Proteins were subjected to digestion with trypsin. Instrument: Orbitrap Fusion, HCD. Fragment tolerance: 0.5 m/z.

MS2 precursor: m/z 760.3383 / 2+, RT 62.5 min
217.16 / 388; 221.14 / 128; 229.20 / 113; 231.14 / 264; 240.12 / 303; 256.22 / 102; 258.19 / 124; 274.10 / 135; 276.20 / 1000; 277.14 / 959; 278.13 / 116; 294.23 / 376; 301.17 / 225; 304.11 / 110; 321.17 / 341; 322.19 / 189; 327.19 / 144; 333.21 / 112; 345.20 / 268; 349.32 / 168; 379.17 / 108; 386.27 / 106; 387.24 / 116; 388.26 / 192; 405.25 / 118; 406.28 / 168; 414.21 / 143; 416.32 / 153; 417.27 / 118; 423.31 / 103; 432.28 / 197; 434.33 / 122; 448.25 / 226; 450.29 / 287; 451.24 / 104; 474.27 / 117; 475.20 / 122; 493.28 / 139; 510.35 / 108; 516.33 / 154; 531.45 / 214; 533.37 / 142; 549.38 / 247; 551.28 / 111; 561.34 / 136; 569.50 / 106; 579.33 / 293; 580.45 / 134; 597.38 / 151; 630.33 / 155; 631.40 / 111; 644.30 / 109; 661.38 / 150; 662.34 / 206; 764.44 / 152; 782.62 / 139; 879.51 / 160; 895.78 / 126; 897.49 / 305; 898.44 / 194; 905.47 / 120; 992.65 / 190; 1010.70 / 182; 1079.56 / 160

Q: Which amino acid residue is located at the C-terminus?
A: Phenylalanine, written F.

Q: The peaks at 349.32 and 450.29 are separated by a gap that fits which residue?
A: That is a gap of 100.97, so it matches threonine (T) (residue mass 101.05).

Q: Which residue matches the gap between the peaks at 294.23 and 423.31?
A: Gap 129.08: glutamate (E), residue mass 129.04.

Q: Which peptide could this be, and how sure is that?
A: {"GAGYTFGQDISEQF": 0.99}

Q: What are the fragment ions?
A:
mz,ion
276.20,y2-H2O
294.23,y2
321.17,a4
349.32,b4
405.25,y3-H2O
406.28,y3-NH3
423.31,y3
432.28,b5-H2O
450.29,b5
451.24,b5+i
493.28,y4-NH3
510.35,y4
579.33,b6-H2O
580.45,b6-H2O+i
597.38,b6
764.44,b8-H2O
879.51,b9-H2O
897.49,b9
898.44,b9+i
905.47,y8-H2O
1010.70,b10
1079.56,b11-H2O

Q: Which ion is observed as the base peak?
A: The signal at m/z 276.20 corresponds to y2-H2O, namely the last 2 residues (QF), charge 1+ after loss of water.

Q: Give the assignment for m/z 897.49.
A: The peak at m/z 897.49 is b9: the first 9 residues (GAGYTFGQD), charge 1+.